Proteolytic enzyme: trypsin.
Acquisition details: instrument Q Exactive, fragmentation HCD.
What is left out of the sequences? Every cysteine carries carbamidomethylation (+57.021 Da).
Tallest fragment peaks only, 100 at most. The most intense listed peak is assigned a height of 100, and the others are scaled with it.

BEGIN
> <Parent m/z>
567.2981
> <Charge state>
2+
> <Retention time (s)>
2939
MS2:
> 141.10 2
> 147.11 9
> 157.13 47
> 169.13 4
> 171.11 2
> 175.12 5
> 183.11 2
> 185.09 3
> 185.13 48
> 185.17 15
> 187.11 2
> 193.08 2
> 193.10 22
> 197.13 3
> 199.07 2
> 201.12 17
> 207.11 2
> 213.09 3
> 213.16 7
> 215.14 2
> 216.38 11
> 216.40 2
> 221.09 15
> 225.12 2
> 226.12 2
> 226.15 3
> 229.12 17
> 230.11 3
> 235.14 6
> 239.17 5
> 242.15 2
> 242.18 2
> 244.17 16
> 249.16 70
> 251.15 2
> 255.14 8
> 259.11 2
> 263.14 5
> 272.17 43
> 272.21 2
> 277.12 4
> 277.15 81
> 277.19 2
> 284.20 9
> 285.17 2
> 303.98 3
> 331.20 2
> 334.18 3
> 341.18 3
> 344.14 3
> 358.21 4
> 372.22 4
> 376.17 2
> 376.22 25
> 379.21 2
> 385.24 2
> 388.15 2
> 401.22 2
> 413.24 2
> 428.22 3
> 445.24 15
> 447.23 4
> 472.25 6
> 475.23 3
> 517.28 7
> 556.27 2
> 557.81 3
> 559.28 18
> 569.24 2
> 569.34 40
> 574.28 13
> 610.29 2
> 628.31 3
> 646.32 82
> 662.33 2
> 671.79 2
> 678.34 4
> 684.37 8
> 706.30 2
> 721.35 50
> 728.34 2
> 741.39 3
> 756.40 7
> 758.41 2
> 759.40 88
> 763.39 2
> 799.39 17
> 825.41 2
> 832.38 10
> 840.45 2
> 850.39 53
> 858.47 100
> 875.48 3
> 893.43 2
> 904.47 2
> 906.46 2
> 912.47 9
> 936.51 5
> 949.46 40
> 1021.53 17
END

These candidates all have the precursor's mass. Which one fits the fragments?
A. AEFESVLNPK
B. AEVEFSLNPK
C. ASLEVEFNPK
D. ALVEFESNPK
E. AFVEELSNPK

The peptide is ALVEFESNPK (D). b and y ions matched: 3 for A, 3 for B, 3 for C, 12 for D and 4 for E.

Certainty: near certain, 99%
Annotated peaks: 147.11 y1, 244.17 y2, 358.21 y3, 445.24 y4, 574.28 y5, 721.35 y6, 850.39 y7, 949.46 y8, 475.23 y8(2+), 185.13 b2, 284.20 b3, 413.24 b4, 226.15 y2-H2O, 341.18 y3-NH3, 428.22 y4-NH3, 556.27 y5-H2O, 832.38 y7-H2O, 157.13 a2, 385.24 a4
Probably mixed in: GYLDDPTVPR, 2+, precursor 566.78. Ions: 175.12 y1, 221.09 b2, 272.17 y2, 334.18 b3, 569.34 y5, 684.37 y6, 799.39 y7, 912.47 y8